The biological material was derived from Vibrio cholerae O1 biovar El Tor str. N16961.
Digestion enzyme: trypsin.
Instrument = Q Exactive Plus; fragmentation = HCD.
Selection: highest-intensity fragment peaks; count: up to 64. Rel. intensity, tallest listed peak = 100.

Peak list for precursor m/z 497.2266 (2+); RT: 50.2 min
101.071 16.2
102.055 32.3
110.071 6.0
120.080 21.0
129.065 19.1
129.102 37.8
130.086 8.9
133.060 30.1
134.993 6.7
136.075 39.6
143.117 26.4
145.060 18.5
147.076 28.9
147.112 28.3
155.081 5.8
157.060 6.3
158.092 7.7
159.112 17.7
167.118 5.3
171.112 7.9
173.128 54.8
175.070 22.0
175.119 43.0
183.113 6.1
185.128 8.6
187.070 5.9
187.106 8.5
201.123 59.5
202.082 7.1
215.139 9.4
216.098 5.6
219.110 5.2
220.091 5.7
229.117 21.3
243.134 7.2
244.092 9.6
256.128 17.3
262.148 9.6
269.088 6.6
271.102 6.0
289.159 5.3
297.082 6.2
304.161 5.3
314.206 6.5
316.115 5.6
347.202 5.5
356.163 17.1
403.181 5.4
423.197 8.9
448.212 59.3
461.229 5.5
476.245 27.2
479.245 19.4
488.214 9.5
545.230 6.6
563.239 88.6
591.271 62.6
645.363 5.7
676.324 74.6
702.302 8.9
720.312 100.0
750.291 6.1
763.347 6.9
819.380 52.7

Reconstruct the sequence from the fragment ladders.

The precursor, m/z 497.2266 with charge state 2+, has neutral mass 992.439 Da.

Starting from water plus a proton (19.018), the y series reads from the C-terminus:
y1 175.119: +156.101 = R
y3 347.202: +172.083 = a gap (could be A + T, in either order)
y4 476.245: +129.043 = E
y5 591.271: +115.026 = D
y6 720.312: +129.041 = E
y7 819.380: +99.068 = V
Subtracting the last y ion from MH+: 174.07 = a gap (could be A + C, or S + S, in either order)

b ions in order from the N-terminus, measured from a proton (1.007):
b2 175.070: +174.063 = a gap (could be A + C, or S + S, in either order)
b4 403.181: +228.111 = a gap (could be D + L/I, or E + V, or M + P, in either order)

The steps fix [gap 174.063]VEDE[gap 172.083]R, where a mass stands for residues that they leave open.

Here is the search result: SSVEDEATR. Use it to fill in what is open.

SS weighs 174.064, for the gap of 174.063.
AT weighs 172.085, for the gap of 172.083.
Total: 992.441 Da calculated, 992.439 Da from the precursor.

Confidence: 99%
Ion assignments:
- y6, 720.312
- y5, 591.271
- y7, 819.380
- y1, 175.119
- immonium E, 102.055
- a2, 147.076
- y4, 476.245
- b2, 175.070
- b3-H2O, 256.128
- y6-H2O, 702.302
- y1-NH3, 158.092
- b2-H2O, 157.060
- int DEA, 316.115
- y3, 347.202
- b4, 403.181